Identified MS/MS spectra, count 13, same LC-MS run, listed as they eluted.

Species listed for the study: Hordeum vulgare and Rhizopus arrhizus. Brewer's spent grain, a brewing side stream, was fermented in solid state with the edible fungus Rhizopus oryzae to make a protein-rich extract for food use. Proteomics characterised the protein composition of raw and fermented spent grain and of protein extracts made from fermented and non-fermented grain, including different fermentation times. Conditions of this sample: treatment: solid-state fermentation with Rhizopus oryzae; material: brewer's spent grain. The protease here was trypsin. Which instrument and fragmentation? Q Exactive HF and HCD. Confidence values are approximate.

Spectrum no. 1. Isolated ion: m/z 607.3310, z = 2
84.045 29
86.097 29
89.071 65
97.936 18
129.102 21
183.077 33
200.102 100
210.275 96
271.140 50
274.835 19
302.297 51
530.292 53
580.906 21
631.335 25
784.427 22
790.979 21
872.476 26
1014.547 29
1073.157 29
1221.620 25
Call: AQAALQTPTGQK
Confidence: probable
Source protein: RRM domain-containing protein (G6F51_011374, A0A9P7C497)
Protein positions: 201-212
Neutral mass: 1212.647 Da
Interpreted peaks: 530.292 -> y(5); 631.335 -> y(6) +T; 872.476 -> y(8) +LQ; 1014.547 -> y(10) +AA; 200.102 -> b(2) +AQ; 271.140 -> b(3) +A; 129.102 -> y(1)-H2O; 183.077 -> b(2)-NH3; 84.045 -> Imm-Q-NH3; 86.097 -> Imm-L/I

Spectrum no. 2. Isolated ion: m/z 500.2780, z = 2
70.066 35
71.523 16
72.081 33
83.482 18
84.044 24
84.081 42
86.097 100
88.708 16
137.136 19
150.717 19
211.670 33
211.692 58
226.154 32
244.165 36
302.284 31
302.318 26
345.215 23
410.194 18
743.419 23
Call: QQGLDITPK
Confidence: probable
Neutral mass: 998.541 Da
Interpreted peaks: 244.165 -> y(2) +PK; 345.215 -> y(3) +T; 743.419 -> y(7); 226.154 -> y(2)-H2O; 70.066 -> Imm-P; 84.044 -> Imm-Q-NH3; 84.081 -> Imm-K-NH3; 86.097 -> Imm-L/I

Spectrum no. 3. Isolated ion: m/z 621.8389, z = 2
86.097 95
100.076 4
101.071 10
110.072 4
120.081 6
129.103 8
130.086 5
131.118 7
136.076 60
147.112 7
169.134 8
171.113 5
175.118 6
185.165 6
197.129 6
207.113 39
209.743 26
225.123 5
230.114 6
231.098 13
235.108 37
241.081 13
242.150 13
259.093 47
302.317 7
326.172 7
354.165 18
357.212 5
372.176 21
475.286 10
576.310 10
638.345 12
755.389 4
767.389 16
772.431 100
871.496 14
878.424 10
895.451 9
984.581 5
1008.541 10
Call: EEIVPVTVSGGR
Confidence: probable
Neutral mass: 1241.663 Da
Interpreted peaks: 175.118 -> y(1) +R; 576.310 -> y(6); 772.431 -> y(8) +PV; 871.496 -> y(9) +V; 984.581 -> y(10) +I; 259.093 -> b(2) +EE; 372.176 -> b(3) +I; 241.081 -> b(2)-H2O; 354.165 -> b(3)-H2O; 231.098 -> a(2); 169.134 -> internal VP-CO; 197.129 -> internal VP; 86.097 -> Imm-L/I

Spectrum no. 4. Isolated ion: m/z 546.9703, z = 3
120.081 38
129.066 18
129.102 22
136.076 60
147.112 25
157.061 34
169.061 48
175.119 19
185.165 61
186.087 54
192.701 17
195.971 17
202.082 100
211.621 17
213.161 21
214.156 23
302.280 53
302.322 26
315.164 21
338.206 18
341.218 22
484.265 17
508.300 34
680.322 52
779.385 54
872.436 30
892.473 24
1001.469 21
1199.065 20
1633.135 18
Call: IVQLLAESYNPHVR
Confidence: probable
Neutral mass: 1637.889 Da
Interpreted peaks: 175.119 -> y(1) +R; 508.300 -> y(4) +PHV; 872.436 -> y(7) +SYN; 213.161 -> b(2) +IV; 341.218 -> b(3) +Q; 185.165 -> a(2); 136.076 -> Imm-Y

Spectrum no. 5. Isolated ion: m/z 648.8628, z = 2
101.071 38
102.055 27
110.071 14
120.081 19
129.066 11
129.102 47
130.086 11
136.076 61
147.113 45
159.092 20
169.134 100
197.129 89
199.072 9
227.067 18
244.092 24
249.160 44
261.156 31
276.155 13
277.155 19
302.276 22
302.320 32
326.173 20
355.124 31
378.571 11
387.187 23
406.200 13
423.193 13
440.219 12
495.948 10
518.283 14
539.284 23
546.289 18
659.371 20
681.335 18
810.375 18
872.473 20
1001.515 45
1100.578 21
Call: VPVENVLGEVNK
Confidence: confident
Neutral mass: 1295.711 Da
Interpreted peaks: 147.113 -> y(1) +K; 261.156 -> y(2) +N; 546.289 -> y(5) +GEV; 659.371 -> y(6) +L; 872.473 -> y(8) +NV; 1001.515 -> y(9) +E; 1100.578 -> y(10) +V; 197.129 -> b(2) +VP; 539.284 -> b(5) +VEN; 129.102 -> y(1)-H2O; 130.086 -> y(1)-NH3; 169.134 -> a(2); 244.092 -> internal EN; 326.173 -> internal PVE; 102.055 -> Imm-E

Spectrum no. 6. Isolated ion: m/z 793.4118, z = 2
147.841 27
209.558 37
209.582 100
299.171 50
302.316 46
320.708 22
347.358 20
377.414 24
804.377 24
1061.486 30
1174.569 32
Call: INALIQEANSDIER
Confidence: probable
Source protein: Ricin B lectin domain-containing protein (G6F51_003906, A0A9P7CDP2)
Protein positions: 4286-4299
Neutral mass: 1584.809 Da
Interpreted peaks: 804.377 -> y(7); 1061.486 -> y(9) +QE; 1174.569 -> y(10) +I; 299.171 -> b(3) +INA

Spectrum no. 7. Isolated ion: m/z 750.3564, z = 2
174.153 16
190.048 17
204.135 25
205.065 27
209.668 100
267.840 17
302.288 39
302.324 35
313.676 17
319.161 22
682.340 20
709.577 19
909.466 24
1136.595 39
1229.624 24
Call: SEM(+15.99)GGLVQSYLDGK
Confidence: probable
Source protein: S-(hydroxymethyl)glutathione dehydrogenase (G6F51_008626, A0A9P6Y684)
Protein positions: 329-342
Neutral mass: 1498.698 Da
Interpreted peaks: 204.135 -> y(2) +GK; 319.161 -> y(3) +D; 682.340 -> y(6) +SYL; 909.466 -> y(8) +VQ; 1136.595 -> y(11) +GGL

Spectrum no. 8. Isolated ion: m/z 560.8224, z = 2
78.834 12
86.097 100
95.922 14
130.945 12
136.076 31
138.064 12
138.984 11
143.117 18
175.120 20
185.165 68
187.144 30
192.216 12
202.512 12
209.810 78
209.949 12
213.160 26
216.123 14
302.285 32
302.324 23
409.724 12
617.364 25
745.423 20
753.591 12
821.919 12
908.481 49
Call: VIYQLLTDR
Confidence: confident
Neutral mass: 1119.630 Da
Interpreted peaks: 175.120 -> y(1) +R; 745.423 -> y(6); 908.481 -> y(7) +Y; 213.160 -> b(2) +VI; 617.364 -> b(5) +YQL; 185.165 -> a(2); 86.097 -> Imm-L/I; 136.076 -> Imm-Y

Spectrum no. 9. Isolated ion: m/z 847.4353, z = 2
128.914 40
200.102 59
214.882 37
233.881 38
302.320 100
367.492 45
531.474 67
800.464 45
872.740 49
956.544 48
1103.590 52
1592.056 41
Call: AQYDIM(+15.99)GVENIVVAR
Confidence: probable
Neutral mass: 1692.856 Da
Interpreted peaks: 800.464 -> y(7); 956.544 -> y(9) +GV; 1103.590 -> y(10) +M(+15.99); 200.102 -> b(2) +AQ

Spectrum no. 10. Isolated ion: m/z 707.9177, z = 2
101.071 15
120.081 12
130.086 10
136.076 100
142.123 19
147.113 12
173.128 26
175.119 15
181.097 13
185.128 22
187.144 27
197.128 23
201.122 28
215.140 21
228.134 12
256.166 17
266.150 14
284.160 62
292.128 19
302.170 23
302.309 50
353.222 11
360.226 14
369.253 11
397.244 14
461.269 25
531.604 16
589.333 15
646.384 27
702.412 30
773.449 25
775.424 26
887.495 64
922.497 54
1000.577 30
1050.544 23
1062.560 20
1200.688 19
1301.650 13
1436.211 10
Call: LTSLLNALQTNVK
Confidence: confident
Source protein: RRM domain-containing protein (G6F51_009261, A0A9P7C7G3)
Protein positions: 150-162
Neutral mass: 1413.821 Da
Interpreted peaks: 147.113 -> y(1) +K; 360.226 -> y(3) +NV; 461.269 -> y(4) +T; 589.333 -> y(5) +Q; 702.412 -> y(6) +L; 773.449 -> y(7) +A; 887.495 -> y(8) +N; 1000.577 -> y(9) +L; 1200.688 -> y(11) +SL; 215.140 -> b(2) +LT; 302.170 -> b(3) +S; 130.086 -> y(1)-NH3; 197.128 -> b(2)-H2O; 284.160 -> b(3)-H2O; 397.244 -> b(4)-H2O; 187.144 -> a(2); 173.128 -> internal SL-CO; 185.128 -> internal AL; 201.122 -> internal SL; 228.134 -> internal LN; 101.071 -> Imm-Q

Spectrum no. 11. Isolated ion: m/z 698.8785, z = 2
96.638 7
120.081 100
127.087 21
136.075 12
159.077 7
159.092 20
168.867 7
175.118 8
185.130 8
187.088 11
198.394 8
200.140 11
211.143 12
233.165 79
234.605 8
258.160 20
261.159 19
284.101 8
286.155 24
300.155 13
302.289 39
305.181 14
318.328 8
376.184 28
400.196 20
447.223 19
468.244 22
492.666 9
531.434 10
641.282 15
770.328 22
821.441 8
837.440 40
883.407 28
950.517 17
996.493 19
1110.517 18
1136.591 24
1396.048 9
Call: FIDALGQALYASK
Confidence: confident
Source protein: 6-phosphogluconate dehydrogenase, decarboxylating (G6F51_005680, A0A9P6YCP7)
Protein positions: 321-333
Neutral mass: 1395.742 Da
Interpreted peaks: 305.181 -> y(3) +ASK; 468.244 -> y(4) +Y; 837.440 -> y(8); 950.517 -> y(9) +L; 1136.591 -> y(11) +DA; 261.159 -> b(2) +FI; 376.184 -> b(3) +D; 447.223 -> b(4) +A; 233.165 -> a(2); 159.077 -> internal AS; 300.155 -> internal IDA; 120.081 -> Imm-F; 136.075 -> Imm-Y

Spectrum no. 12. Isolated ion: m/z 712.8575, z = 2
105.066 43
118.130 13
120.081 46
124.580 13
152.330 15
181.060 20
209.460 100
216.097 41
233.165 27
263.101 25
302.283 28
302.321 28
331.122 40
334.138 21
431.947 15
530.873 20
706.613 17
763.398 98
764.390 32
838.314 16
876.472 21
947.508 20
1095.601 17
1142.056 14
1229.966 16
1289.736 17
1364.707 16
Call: SQDFAIPSDGLFK
Confidence: probable
Source protein: Aminopeptidase (G6F64_003588, A0A9P6XES5)
Protein positions: 539-551
Neutral mass: 1423.700 Da
Interpreted peaks: 763.398 -> y(7); 876.472 -> y(8) +I; 947.508 -> y(9) +A; 216.097 -> b(2) +SQ; 331.122 -> b(3) +D; 334.138 -> internal DFA; 120.081 -> Imm-F

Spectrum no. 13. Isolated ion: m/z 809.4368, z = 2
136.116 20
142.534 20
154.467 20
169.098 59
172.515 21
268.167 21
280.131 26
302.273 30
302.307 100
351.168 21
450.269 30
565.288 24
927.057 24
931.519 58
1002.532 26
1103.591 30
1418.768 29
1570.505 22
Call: QAPAFTAPAVVDGVFK
Confidence: probable
Neutral mass: 1616.859 Da
Interpreted peaks: 450.269 -> y(4); 565.288 -> y(5) +D; 931.519 -> y(9); 1103.591 -> y(11) +TA; 1418.768 -> y(14) +PAF; 280.131 -> b(3)-NH3; 351.168 -> b(4)-NH3